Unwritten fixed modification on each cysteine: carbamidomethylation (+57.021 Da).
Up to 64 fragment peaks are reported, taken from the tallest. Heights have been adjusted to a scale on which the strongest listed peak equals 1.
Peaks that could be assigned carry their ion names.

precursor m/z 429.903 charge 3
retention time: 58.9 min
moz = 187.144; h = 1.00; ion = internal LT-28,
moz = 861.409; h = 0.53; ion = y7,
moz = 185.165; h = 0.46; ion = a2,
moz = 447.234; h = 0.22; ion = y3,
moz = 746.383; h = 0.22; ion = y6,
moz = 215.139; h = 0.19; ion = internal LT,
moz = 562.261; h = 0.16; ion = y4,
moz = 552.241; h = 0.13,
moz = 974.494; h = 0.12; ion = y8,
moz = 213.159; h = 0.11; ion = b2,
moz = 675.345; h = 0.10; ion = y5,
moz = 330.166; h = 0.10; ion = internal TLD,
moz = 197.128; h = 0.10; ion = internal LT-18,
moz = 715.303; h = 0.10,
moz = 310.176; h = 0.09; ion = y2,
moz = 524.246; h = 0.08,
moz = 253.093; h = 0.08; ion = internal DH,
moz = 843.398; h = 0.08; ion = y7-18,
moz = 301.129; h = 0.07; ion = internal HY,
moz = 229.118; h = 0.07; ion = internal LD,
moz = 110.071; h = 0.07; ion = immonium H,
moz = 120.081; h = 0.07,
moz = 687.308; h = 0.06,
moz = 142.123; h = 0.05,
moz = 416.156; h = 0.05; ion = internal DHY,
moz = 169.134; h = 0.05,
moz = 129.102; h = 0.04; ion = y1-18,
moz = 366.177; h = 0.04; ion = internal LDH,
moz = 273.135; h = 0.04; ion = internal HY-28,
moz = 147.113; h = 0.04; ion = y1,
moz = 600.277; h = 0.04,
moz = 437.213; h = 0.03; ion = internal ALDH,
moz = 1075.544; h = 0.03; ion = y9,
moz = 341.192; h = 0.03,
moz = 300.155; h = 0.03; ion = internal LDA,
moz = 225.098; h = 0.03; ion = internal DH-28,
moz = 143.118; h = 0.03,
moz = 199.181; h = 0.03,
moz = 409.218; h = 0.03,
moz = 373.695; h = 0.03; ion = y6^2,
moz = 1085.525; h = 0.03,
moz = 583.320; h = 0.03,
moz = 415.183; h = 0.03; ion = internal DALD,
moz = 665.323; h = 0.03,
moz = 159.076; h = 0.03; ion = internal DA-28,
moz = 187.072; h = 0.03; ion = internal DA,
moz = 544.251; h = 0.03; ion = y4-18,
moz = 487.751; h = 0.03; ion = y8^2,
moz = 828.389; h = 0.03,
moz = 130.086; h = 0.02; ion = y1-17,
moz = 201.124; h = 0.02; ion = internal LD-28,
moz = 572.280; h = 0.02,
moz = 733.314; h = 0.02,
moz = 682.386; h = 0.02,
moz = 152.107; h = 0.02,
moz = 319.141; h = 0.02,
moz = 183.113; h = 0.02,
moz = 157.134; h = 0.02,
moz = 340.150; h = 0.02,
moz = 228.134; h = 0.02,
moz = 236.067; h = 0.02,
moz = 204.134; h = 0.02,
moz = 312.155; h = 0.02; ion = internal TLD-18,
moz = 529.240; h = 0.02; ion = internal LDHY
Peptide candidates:
1) VLTLDALDHYK, probability 0.99
Chemical formula: C59H94N14O18 | Theoretical neutral mass: 1286.6871 Da | Intensity explained: 81% | Backbone bonds with an ion: 9 of 10 | Protein match: Inverted formin-2 (INF2, Q27J81) | Residues whose order the peaks leave open: V1-L2

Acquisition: The sample comes from Homo sapiens. Recorded for this sample: clinical group: histologically normal; time: adult; material: retina; extract: basic reversed-phase peptide fractionation; method: basic reversed-phase fractionation, LTQ Orbitrap Elite; fraction: 20. Fragmented by HCD.